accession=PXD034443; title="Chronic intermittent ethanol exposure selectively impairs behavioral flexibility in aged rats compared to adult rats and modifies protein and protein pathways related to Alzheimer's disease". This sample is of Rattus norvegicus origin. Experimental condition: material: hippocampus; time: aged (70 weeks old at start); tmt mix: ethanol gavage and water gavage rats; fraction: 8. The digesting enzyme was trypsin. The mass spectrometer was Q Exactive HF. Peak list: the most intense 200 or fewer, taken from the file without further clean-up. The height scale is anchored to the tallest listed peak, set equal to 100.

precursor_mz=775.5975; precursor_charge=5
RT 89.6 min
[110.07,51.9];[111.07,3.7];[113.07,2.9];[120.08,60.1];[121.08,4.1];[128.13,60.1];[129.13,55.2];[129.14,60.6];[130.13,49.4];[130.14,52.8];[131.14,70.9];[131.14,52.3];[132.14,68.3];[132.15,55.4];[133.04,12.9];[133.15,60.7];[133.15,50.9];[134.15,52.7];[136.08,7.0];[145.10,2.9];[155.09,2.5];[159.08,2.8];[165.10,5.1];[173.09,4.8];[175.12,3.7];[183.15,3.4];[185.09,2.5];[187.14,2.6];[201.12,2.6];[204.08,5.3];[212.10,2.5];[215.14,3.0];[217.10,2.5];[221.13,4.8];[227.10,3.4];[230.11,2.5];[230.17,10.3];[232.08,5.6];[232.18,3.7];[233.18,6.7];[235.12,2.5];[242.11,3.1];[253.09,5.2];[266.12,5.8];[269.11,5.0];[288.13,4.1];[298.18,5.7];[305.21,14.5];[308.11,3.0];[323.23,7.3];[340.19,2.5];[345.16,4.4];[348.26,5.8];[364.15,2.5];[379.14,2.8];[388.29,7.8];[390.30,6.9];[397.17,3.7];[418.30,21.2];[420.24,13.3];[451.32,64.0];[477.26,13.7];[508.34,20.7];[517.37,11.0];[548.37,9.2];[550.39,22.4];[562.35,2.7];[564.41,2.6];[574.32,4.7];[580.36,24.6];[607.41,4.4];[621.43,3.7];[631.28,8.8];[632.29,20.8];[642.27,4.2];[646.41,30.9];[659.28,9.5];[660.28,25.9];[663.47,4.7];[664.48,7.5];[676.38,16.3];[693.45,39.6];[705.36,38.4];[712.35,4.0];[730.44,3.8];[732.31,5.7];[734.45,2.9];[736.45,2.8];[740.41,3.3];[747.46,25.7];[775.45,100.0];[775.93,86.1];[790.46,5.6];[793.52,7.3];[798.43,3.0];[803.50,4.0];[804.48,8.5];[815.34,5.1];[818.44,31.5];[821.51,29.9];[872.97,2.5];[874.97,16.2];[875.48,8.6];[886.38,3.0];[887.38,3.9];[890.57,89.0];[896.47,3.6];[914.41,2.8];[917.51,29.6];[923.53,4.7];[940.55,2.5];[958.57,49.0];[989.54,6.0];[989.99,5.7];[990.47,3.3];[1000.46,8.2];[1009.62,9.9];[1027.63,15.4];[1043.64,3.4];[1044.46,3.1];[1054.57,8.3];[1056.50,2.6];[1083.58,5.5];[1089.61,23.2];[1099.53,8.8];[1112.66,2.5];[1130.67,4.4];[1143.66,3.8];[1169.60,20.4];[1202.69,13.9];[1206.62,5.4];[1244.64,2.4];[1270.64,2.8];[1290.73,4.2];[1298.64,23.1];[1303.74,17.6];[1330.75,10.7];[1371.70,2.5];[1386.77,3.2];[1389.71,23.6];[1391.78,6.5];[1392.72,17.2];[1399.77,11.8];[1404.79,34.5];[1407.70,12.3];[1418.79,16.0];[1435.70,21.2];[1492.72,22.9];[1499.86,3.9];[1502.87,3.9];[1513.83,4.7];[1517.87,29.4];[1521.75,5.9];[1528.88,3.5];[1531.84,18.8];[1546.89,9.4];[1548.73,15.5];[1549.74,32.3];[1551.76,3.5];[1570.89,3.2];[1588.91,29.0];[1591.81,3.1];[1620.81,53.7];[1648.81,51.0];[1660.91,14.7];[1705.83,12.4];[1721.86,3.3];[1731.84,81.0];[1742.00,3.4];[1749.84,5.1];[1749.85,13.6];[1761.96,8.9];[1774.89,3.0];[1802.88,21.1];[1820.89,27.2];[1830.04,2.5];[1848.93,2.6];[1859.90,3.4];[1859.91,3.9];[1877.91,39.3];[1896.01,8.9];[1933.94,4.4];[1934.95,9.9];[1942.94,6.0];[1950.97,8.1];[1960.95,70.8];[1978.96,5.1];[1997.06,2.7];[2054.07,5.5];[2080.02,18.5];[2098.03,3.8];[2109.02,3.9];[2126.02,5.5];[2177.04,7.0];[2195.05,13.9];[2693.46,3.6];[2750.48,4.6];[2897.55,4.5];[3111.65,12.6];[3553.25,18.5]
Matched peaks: imm(H) at 110.07 | imm(H) iso1 at 111.07 | imm(F) at 120.08 | imm(F) iso1 at 121.08 | reporter at 128.13 | reporter at 129.13 | reporter at 129.14 | reporter at 130.13 | reporter at 130.14 | reporter at 131.14 | reporter at 131.14 | reporter at 132.14 | reporter at 132.15 | imm(C(cam)) at 133.04 | reporter at 133.15 | reporter at 133.15 | reporter at 134.15 | internal-TA-CO at 145.10 | internal-GT at 159.08 | internal-TA at 173.09 | internal-LT-CO at 187.14 | internal-VT at 201.12 | internal-C(cam)A-CO at 204.08 | internal-TAG-H2O at 212.10 | internal-LT at 215.14 | internal-TAG at 230.11 | internal-C(cam)A at 232.08 | internal-HD at 253.09 | internal-HQ at 266.12 | internal-MH at 269.11 | tag ion at 305.21 | internal-FC(cam) at 308.11 | internal-C(cam)AL at 345.16 | internal-FC(cam)A at 379.14 | internal-MHQ at 397.17 | b1 at 420.24 | y1 at 451.32 | b2 at 477.26 | y2-H2O at 562.35 | b3 at 574.32 | y2 at 580.36 | y3 at 693.45 | b4 at 705.36 | y4-H2O at 803.50 | y4-NH3 at 804.48 | b5 at 818.44 | y4 at 821.51 | y12^2 at 874.97 | b6 at 917.51 | y5-H2O at 940.55 | y5 at 958.57 | b17^2 at 989.99 | b7 at 1054.57 | y6 at 1089.61 | b8 at 1169.60 | y7 at 1202.69 | a9 at 1270.64 | b9 at 1298.64 | y8 at 1303.74 | y9-H2O at 1386.77 | y9 at 1404.79 | a10 at 1407.70 | b10 at 1435.70 | b11 at 1492.72 | y10-H2O at 1499.86 | y10 at 1517.87 | a12 at 1521.75 | b12 at 1549.74 | y11-H2O at 1570.89 | y11 at 1588.91 | a13 at 1620.81 | b13 at 1648.81 | a14 at 1721.86 | b14-H2O at 1731.84 | b14 at 1749.85 | b15-H2O at 1802.88 | b15 at 1820.89 | b16-H2O at 1859.91 | b16 at 1877.91 | y13 at 1896.01 | a17 at 1950.97 | b17-H2O at 1960.95 | b17 at 1978.96 | y14 at 1997.06 | y15 at 2054.07 | a18 at 2098.03 | b18 at 2126.02
Candidates, best first:
1. (tmtpro)-DGPMIVHDEHGGVTAGTFC(cam)ALTTLMHQLEK(tmtpro) | confident, 99%
Bond coverage: 29 of 29
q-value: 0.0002
Source protein: Receptor-type tyrosine-protein phosphatase zeta (Ptprz1, Q62656)
Precursor neutral mass: 3872.951 Da
Residues the ladder does not order: none